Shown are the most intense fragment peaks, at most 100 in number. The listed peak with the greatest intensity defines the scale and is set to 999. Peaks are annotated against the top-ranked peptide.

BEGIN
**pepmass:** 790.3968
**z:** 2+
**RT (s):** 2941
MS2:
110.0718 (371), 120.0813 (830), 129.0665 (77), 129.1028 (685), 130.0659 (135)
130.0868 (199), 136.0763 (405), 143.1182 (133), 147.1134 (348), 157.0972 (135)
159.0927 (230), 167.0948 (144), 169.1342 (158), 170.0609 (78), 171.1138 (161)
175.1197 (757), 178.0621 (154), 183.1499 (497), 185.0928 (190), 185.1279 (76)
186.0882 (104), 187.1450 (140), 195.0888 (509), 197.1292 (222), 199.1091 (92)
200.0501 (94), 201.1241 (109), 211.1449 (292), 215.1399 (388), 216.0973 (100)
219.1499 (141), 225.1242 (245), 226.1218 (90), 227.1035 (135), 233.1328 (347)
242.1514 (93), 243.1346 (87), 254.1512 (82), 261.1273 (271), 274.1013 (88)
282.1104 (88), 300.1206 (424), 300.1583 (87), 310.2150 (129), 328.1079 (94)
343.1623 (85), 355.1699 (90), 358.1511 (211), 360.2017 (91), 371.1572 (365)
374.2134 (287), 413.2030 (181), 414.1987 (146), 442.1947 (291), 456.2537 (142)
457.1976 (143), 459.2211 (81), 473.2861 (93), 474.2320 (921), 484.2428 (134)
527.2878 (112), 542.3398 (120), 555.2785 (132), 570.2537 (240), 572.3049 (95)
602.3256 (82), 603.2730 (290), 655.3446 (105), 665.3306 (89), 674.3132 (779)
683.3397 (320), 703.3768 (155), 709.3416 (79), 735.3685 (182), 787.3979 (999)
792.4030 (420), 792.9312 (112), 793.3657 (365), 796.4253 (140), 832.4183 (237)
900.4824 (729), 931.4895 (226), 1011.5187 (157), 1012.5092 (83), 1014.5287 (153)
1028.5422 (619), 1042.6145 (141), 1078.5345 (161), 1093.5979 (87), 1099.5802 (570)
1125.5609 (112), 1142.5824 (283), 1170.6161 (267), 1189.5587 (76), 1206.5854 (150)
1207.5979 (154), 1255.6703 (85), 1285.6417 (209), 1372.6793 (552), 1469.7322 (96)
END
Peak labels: 175.1197 [y1 +R], 360.2017 [y3 +GQ], 473.2861 [y4 +L], 602.3256 [y5 +E], 703.3768 [y6 +T], 832.4183 [y7 +E], 931.4895 [y8 +V], 1078.5345 [y9 +M[Oxidation]], 1206.5854 [y10 +Q], 261.1273 [b2 +M[Oxidation]L], 374.2134 [b3 +I], 456.2537 [y4-NH3], 1014.5287 [y9-CH4SO], 1142.5824 [y10-CH4SO], 1189.5587 [y10-NH3], 1255.6703 [y11-CH4SO], 197.1292 [b2-CH4SO], 310.2150 [b3-CH4SO], 233.1328 [a2], 1207.5979 [y10 iso1]
Best hit: M[Oxidation]LIQM[Oxidation]VETELGQR 90%
Mods: oxidation on M1 and oxidation on M5
Chemical formula: C65H114N18O23S2
Calculated mass: 1578.7746 Da
Precursor mass error: +2.8 ppm
Explained intensity: 17%
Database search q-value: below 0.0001
Order not shown by the fragments: M1-L2, G11-Q12

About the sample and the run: Digestion: trypsin. Note that fragmentation was by HCD.